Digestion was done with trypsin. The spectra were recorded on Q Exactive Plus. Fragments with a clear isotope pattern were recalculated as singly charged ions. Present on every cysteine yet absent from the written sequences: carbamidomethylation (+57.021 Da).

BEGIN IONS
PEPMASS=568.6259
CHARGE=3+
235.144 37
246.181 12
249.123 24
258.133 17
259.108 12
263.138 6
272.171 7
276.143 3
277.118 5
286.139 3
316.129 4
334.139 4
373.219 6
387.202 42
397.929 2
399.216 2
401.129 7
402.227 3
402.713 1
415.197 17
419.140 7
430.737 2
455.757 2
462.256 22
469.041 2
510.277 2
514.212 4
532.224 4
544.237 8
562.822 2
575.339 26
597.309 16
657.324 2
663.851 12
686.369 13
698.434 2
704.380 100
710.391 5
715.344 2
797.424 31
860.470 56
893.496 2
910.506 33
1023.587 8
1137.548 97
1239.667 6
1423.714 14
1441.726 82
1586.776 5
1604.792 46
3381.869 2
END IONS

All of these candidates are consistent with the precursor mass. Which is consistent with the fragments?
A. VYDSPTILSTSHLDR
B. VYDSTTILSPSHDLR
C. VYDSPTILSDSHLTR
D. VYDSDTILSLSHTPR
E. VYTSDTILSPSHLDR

D: VYDSDTILSLSHTPR. Number of matched b and y ions: 5 for A, 5 for B, 5 for C, 16 for D and 3 for E.

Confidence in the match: confident
Annotated peaks: 1441.73 (y13), 1604.79 (y14), 235.14 (a2), 910.51 (y8), 797.42 (y7), 597.31 (y5), 1423.71 (y13-H2O), 663.85 (y12++), 1023.59 (y9), 272.17 (y2), 419.14 (internal DSDT), 1239.67 (y11), 263.14 (b2), 373.22 (y3), 1586.78 (y14-H2O), 710.39 (y6), 455.76 (y8++), 657.32 (b12-H2O++), 562.82 (y10++), 510.28 (y4), 399.22 (y7++)